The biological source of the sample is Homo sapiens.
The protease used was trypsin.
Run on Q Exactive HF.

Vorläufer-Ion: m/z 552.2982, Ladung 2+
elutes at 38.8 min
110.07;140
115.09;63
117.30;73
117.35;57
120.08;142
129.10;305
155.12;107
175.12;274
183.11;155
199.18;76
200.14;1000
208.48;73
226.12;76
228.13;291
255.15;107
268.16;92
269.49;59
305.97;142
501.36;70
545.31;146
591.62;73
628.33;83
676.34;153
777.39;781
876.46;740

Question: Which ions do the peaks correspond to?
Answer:
ion	m/z
y1 +R	175.12
y5	545.31
y6 +M	676.34
y7 +T	777.39
y8 +V	876.46
b2 +NL	228.13
y2-NH3	255.15
a2	200.14

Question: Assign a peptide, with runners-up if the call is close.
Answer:
1. NLVTMTTAPR - very strong, 99%